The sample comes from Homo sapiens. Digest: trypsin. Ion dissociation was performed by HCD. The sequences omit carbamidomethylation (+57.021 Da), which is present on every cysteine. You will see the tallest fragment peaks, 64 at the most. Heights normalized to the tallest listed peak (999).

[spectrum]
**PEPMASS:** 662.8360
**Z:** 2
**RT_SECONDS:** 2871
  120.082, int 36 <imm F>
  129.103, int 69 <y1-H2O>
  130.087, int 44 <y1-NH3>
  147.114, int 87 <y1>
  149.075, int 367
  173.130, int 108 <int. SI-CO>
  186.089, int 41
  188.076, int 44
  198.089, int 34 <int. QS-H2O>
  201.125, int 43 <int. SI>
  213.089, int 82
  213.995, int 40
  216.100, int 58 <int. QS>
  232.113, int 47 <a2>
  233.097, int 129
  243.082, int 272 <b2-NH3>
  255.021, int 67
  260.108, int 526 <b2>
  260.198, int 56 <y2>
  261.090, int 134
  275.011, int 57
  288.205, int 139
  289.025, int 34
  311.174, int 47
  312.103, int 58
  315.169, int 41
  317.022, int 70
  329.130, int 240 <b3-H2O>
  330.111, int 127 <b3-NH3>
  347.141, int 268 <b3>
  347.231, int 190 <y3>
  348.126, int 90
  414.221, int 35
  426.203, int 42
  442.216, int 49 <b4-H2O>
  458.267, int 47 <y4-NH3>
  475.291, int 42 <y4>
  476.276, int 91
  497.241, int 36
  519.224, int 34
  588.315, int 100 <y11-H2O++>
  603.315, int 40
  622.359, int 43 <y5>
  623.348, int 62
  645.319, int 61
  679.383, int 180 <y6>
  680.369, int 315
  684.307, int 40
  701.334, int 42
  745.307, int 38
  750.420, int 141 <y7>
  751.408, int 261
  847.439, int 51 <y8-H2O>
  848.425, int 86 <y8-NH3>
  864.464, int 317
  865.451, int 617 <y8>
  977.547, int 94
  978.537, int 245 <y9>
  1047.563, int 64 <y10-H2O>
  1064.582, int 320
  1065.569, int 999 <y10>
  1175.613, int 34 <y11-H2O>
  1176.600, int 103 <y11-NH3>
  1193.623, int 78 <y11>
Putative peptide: MQSIN[Deamidated]AGFQSLK
Confidence: 0.65
Other contenders: MQSINAGFQ[Deamidated]SLK 0.30
Protein match: Transcription factor AP-4 (TFAP4, Q01664) | Position in protein: 61-72 | Species: Homo sapiens